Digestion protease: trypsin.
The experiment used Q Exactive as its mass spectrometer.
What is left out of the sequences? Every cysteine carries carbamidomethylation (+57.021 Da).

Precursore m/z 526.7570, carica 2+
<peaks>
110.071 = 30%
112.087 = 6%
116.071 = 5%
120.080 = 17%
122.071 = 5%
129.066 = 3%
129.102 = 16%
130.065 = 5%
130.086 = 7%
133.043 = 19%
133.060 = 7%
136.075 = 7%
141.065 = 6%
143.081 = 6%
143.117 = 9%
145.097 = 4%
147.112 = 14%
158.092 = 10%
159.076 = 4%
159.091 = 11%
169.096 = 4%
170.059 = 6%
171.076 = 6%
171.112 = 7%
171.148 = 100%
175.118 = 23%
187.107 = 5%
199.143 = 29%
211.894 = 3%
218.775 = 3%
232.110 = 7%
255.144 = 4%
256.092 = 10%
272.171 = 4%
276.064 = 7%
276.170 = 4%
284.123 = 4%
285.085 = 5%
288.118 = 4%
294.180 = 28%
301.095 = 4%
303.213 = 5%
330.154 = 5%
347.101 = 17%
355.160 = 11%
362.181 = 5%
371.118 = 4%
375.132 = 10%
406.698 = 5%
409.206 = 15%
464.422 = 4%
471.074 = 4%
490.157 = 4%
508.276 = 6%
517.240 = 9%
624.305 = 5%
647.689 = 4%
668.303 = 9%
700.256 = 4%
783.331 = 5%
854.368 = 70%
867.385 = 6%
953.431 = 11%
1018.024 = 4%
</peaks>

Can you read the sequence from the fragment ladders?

Precursor record: m/z 526.7570 | charge 2+ | neutral mass 1051.499 Da.

Reading the y ions from the C-terminus, with water plus a proton (19.018) as the start:
y1 147.112: +128.094 = K
y2 294.180: +147.068 = F
y3 409.206: +115.026 = D
y4 508.276: +99.070 = V
y5 668.303: +160.027 = C(+57.02)
y6 783.331: +115.028 = D
y7 854.368: +71.037 = A
y8 953.431: +99.063 = V
Intact peptide (MH+) less the final y ion: 99.08 = V

With a calculated mass of 1051.501 Da, VVADCVDFK is the matched peptide.

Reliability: firm
Ion assignments: F immonium = 120.080, y1-H2O = 129.102, y1-NH3 = 130.086, C(cam) immonium = 133.043, internal VA-CO = 143.117, y1 = 147.112, internal VA = 171.112, a2 = 171.148, b2 = 199.143, internal DC = 276.064, y2-H2O = 276.170, y2 = 294.180, internal ADC = 347.101, internal DCV = 375.132, y3 = 409.206, internal DCVD = 490.157, y4 = 508.276, y5 = 668.303, y6 = 783.331, y7 = 854.368, y8 = 953.431